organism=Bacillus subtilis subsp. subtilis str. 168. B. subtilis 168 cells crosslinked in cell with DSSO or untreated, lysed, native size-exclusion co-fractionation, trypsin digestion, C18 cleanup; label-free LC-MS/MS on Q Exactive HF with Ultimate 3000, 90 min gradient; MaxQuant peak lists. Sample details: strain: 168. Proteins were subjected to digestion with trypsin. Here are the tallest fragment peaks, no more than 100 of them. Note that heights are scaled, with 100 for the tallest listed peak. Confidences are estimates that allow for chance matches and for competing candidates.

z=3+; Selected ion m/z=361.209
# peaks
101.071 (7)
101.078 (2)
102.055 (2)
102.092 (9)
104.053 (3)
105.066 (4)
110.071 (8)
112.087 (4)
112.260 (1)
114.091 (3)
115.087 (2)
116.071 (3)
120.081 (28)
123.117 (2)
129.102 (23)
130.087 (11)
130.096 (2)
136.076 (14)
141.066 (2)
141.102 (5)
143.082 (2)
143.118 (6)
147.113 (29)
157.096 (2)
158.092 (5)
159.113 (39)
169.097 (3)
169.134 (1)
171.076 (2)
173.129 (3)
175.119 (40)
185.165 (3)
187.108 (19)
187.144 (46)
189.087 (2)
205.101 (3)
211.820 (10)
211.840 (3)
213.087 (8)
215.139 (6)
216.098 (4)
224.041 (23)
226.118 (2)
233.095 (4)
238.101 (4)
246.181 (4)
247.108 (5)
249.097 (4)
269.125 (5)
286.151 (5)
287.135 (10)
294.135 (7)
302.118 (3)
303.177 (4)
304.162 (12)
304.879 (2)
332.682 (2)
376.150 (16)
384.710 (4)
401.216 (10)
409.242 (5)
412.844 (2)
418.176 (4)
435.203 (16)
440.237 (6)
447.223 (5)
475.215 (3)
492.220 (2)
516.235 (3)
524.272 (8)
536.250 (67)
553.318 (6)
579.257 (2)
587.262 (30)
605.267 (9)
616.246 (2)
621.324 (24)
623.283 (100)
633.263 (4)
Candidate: TLVSQLHQR
Confidence: firm, 99%
PTMs: none; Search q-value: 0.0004; Order not shown by the fragments: T1-L2, S4-Q5
Peak assignments: {"y1": 175.119, "y2": 303.177, "y3": 440.237, "y4": 553.318, "y6++": 384.710, "b2": 215.139, "y1-NH3": 158.092, "y2-NH3": 286.151, "y5-NH3++": 332.682, "a2": 187.144, "Imm-Q": 101.071, "Imm-H": 110.071, "Imm-R-NH3": 112.087}